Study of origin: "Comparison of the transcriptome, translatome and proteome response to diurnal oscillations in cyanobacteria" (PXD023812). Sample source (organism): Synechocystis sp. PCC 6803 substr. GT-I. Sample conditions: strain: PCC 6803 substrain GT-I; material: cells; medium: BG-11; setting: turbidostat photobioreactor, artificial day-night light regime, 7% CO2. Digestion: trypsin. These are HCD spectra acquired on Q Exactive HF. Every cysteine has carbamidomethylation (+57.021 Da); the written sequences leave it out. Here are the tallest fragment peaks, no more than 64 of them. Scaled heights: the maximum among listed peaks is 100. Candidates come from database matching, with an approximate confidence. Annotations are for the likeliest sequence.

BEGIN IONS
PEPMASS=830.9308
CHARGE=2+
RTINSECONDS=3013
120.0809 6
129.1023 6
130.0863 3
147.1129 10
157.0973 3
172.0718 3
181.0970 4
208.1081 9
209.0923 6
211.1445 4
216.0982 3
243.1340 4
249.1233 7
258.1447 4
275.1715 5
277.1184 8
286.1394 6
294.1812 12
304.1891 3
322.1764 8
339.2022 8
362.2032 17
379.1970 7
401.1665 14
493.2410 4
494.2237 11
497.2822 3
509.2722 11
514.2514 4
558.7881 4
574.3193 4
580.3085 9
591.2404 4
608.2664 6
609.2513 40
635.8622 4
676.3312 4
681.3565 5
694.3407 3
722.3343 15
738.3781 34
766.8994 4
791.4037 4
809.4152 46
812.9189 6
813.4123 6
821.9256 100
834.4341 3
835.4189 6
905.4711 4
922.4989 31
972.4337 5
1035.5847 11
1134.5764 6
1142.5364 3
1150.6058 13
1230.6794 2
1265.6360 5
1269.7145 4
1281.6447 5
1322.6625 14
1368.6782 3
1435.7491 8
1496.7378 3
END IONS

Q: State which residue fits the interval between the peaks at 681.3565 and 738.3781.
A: The peaks are 57.0216 apart, matching glycine (G) with residue mass 57.0215.

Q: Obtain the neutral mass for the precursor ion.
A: 1659.847 Da, obtained as 2 × (m/z − 1.00728).

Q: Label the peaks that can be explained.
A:
147.11 → y1 +K
275.17 → y2 +Q
362.20 → y3 +S
509.27 → y4 +F
580.31 → y5 +A
681.36 → y6 +T
738.38 → y7 +G
809.42 → y8 +A
922.50 → y9 +L
1035.58 → y10 +L
1150.61 → y11 +D
1265.64 → y12 +D
1322.66 → y13 +G
1435.75 → y14 +I
766.90 → y15++ +P
339.20 → b3 +QPI
129.10 → y1-H2O
130.09 → y1-NH3
258.14 → y2-NH3
791.40 → y8-H2O
208.11 → b2-H2O
209.09 → b2-NH3
322.18 → b3-NH3
379.20 → b4-NH3
493.24 → b5-H2O
494.22 → b5-NH3
608.27 → b6-H2O
609.25 → b6-NH3
722.33 → b7-NH3
834.43 → b8-H2O
835.42 → b8-NH3
905.47 → b9-H2O
1134.58 → b12-H2O
1281.64 → b13-H2O
1368.68 → b14-H2O
1496.74 → b15-H2O
821.93 → prec-H2O++
211.14 → int(PI)
216.10 → int(SQ)
286.14 → int(IGD)
401.17 → int(IGDD)
120.08 → imm(F)

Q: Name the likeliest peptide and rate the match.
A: QPIGDDLLAGTAFSQK - 99%

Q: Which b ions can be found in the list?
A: b3.